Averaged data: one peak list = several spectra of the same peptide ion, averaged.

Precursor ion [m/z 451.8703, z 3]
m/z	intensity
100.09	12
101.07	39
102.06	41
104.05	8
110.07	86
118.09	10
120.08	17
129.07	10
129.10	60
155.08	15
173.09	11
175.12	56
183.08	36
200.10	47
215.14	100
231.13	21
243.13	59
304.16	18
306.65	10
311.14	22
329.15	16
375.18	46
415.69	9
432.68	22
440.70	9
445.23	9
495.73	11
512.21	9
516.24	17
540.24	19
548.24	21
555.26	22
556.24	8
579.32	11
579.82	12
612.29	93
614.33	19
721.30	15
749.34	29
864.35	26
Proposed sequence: I(+31.99)EAQMHGGGHER [high]
PTMs: dioxidation on I1 | Elemental formula: C53H84N20O20S | Share of listed intensity explained: 49% | Bonds covered: 7 of 11 | Species: Escherichia coli
Assignments: y1 = 175.12 | y2 = 304.16 | y5 = 555.26 | y6 = 612.29 | y6^2 = 306.65 | y7 = 749.34 | y7^2 = 375.18 | y8^2 = 440.70 | y10^2 = 540.24 | y9-H2O^2 = 495.73 | a1 = 118.09 | EAQ-H2O internal = 311.14 | EAQ internal = 329.15 | immonium Q = 101.07 | immonium E = 102.06 | immonium M = 104.05 | immonium H = 110.07

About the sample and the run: The sample analysed here came from Escherichia coli. The fragments were produced by HCD.